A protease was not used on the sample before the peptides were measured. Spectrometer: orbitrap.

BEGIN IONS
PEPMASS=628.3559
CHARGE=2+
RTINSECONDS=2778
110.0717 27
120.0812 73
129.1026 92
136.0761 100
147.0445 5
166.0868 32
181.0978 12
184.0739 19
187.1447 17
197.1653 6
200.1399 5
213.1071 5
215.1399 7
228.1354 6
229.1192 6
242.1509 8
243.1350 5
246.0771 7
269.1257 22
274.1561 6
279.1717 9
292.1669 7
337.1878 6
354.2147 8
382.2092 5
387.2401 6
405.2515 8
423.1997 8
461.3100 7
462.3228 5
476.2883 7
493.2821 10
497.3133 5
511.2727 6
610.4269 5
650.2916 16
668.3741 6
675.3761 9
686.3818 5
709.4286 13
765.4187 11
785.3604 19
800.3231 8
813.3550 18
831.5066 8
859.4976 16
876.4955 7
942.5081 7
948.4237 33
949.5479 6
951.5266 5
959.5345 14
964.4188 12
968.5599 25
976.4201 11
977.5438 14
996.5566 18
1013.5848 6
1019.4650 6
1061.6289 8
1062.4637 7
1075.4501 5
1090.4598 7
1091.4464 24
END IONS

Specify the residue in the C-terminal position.
Phenylalanine, written F.

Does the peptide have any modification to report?
No, there is none to report.

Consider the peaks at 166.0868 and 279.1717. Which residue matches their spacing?
The distance between the peaks is 113.0849, which fits the residue mass of leucine or isoleucine (L/I), 113.0841.

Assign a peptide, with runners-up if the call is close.
KYLAKNSATLF [0.99]

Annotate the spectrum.
| m/z | ion |
|---|---|
| 166.0868 | y1 |
| 279.1717 | y2 |
| 292.1669 | b2 |
| 405.2515 | b3 |
| 476.2883 | b4 |
| 876.4955 | b8 |
| 977.5438 | b9 |
| 274.1561 | b2-18 |
| 387.2401 | b3-18 |
| 959.5345 | b9-18 |
| 949.5479 | a9 |
| 120.0812 | immonium F |
| 136.0761 | immonium Y |

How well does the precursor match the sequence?
We calculate m/z 628.3559, so the error is 0.0 ppm.

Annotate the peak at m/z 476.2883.
Peak at m/z 476.2883, assigned b4: the first 4 residues (KYLA), charge 1+.

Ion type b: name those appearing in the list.
b2, b3, b4, b8 and b9.

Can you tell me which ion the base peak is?
You are looking at immonium Y at m/z 136.0761, which corresponds to the immonium ion of tyrosine.